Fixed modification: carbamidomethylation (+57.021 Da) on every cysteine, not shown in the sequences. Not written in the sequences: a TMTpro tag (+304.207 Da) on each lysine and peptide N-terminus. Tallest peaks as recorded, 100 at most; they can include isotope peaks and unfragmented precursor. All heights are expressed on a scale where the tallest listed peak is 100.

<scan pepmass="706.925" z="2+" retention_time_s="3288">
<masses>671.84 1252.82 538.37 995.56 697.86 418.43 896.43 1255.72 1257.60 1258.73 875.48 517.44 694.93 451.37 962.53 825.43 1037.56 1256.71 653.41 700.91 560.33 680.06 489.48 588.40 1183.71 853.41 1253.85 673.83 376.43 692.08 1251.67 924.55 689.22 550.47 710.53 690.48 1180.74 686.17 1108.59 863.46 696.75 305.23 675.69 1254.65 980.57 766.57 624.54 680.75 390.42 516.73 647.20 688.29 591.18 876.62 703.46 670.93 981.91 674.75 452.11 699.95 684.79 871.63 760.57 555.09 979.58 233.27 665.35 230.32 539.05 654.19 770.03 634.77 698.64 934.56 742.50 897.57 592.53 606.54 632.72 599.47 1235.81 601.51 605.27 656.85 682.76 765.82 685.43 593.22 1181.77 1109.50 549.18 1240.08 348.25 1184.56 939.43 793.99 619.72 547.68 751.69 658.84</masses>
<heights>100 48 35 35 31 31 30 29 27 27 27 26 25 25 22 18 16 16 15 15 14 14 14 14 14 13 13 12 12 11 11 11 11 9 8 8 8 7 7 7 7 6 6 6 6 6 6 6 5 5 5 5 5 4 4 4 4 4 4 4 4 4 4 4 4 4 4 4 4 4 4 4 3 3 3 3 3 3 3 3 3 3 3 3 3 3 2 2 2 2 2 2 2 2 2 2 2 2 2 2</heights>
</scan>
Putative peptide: LVADCVK [0.99]
Mods: only the fixed ones; Chemical formula: C50[13C]14H111N11[15N]4O17S; Calculated mass: 1411.8354 Da; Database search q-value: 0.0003; Protein's organism: Homo sapiens; Precursor neutral mass: 1411.835 Da
Identified fragments: 418.43: b(1) | 451.37: y(1) | 489.48: a(2) or y(6)-H2O 2+ | 517.44: b(2) | 550.47: y(2) | 560.33: a(3) | 588.40: b(3) | 685.43: b(4)-H2O | 697.86: precursor-H2O 2+ | 703.46: b(4) | 710.53: y(3) | 825.43: y(4) | 863.46: b(5) | 896.43: y(5) | 897.57: y(5) isotope | 934.56: a(6) | 962.53: b(6) | 995.56: y(6)

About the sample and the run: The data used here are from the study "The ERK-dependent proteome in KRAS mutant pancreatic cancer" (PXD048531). The sample originates from Homo sapiens. Experimental condition: material: cultured cells; health: pancreatic ductal adenocarcinoma (KRAS mutant); extract: total peptides (global proteome); multiplexed conditions: SCH772984 1 uM vs vehicle (DMSO), 1 h and 24 h; fraction: 8. The proteins underwent trypsin digestion. The spectra come from Orbitrap Fusion Lumos, and fragmentation was by CID. Low-resolution MS/MS; allow 0.5 m/z on fragment masses.